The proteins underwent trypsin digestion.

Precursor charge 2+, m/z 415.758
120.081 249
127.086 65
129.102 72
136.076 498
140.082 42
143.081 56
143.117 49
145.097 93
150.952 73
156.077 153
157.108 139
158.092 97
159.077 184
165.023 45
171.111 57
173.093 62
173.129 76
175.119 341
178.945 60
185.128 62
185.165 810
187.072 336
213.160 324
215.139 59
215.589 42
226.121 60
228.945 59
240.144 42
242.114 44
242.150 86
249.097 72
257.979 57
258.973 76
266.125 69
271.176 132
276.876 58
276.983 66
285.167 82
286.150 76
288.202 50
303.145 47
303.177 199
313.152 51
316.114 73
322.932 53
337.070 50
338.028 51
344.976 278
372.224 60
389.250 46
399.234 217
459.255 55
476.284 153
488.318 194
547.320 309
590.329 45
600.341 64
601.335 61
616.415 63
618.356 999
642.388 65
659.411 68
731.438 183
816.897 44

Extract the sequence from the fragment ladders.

Precursor m/z = 415.758, charge = 2+, neutral mass = 829.501 Da.

y series | from C-terminus | start H2O + H+ (19.018):
y1 175.119: +156.101 = R
y2 288.202: +113.083 = L/I
y3 389.250: +101.048 = T
y4 476.284: +87.034 = S
y5 547.320: +71.036 = A
y6 618.356: +71.036 = A
y7 731.438: +113.082 = L/I
Remaining mass between the last y ion and MH+: 99.07 = V

Result: VLAASTLR, 829.502 Da (calculated). Telling L from I takes more than these masses.

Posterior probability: 0.99
Peak identities: [(618.356, "y6+"), (185.165, "a2+"), (175.119, "y1+"), (213.160, "b2+"), (547.320, "y5+"), (159.077, "int(AS)"), (731.438, "y7+"), (476.284, "y4+"), (157.108, "y1-H2O+"), (271.176, "y2-NH3+"), (158.092, "y1-NH3+"), (600.341, "y6-H2O+"), (185.128, "int(LA)"), (601.335, "y6-NH3+"), (372.224, "y3-NH3+"), (215.139, "int(TL)"), (143.081, "int(AA)"), (459.255, "y4-NH3+"), (288.202, "y2+"), (389.250, "y3+")]